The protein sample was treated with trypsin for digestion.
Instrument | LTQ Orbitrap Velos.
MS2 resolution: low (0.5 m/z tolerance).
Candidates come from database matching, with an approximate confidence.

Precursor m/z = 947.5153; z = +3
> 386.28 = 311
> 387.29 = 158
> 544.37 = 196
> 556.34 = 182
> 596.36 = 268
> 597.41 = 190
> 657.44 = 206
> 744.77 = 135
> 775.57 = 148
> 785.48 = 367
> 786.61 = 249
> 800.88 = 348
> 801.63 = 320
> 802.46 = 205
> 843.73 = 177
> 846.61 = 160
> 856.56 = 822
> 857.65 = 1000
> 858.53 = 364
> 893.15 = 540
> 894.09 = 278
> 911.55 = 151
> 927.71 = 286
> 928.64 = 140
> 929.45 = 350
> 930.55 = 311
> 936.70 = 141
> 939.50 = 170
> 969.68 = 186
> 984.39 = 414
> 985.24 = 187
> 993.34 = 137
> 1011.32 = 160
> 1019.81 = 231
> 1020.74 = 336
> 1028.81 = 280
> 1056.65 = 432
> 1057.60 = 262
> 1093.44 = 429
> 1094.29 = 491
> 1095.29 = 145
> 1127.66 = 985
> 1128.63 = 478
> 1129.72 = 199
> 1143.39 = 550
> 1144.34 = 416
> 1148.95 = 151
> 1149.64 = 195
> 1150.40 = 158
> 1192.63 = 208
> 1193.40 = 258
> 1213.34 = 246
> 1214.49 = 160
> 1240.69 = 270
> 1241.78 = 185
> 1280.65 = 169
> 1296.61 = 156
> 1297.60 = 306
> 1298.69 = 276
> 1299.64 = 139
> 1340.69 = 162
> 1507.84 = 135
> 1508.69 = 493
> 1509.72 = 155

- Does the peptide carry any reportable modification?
  No reportable modification.

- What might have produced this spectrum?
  {"IDEVVVFHPLGEQHIASIAQIQLQR": "99%"}

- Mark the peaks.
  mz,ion
857.65,b_15^2+
1127.66,y_10
856.56,y_7
1143.39,y_20^2+
893.15,b_16^2+
1128.63,y_10 isotope
1056.65,y_9
1093.44,y_19^2+
785.48,y_6
800.88,b_14^2+
927.71,b_17-H2O^2+
1028.81,b_19^2+
1240.69,y_11
1057.60,y_9 isotope
1213.34,b_22^2+
1019.81,b_19-H2O^2+ or y_18^2+
1192.63,y_21^2+
657.44,y_5
544.37,y_4
1149.64,b_10
969.68,y_8
1241.78,y_11 isotope
556.34,b_5
939.50,b_8
846.61,y_15^2+
1011.32,y_18-H2O^2+
911.55,a_8
1148.95,b_21^2+
936.70,b_17^2+
993.34,b_18^2+